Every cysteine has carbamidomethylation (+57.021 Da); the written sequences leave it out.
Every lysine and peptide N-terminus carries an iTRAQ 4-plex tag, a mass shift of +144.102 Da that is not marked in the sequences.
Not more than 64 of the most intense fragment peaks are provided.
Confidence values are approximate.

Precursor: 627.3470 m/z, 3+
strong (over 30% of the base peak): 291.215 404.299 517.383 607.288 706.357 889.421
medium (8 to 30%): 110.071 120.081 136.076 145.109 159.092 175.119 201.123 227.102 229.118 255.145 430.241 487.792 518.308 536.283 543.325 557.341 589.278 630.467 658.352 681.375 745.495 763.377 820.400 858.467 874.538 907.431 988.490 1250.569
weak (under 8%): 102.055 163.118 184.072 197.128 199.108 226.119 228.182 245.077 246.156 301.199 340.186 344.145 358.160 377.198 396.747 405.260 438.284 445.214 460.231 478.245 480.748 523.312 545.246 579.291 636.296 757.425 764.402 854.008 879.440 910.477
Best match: TMTEVGGSVEDLILK
How sure: 99%
PTMs: only the fixed ones
Elemental formula: C76[13C]6H142N18[15N]2O27S
Matched intensity: 64%
Bond coverage: 14 of 14
Protein match: Cathepsin D (Ctsd, P18242)
Precursor neutral mass: 1879.019 Da
Matched peaks:
imm(E) 102.055
tag ion 145.109
int. EV-CO 201.123
int. EV 229.118
int. ED 245.077
b1 246.156
y1 291.215
int. VED 344.145
int. EDL 358.160
b2 377.198
y2 404.299
b3-H2O 460.231
b3 478.245
y3 517.383
a4 579.291
b4-H2O 589.278
b4 607.288
y4 630.467
b5 706.357
y5 745.495
b6 763.377
b7 820.400
y6 874.538
a8 879.440
b8-H2O 889.421
b8 907.431
b9-H2O 988.490
b11 1250.569

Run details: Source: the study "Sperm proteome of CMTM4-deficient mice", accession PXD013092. The biological source of the sample is Mus musculus. Sample details: material: sperm; itraq mix: Cmtm4 knockout and wild type. Proteins were digested with trypsin. Instrument | Q Exactive.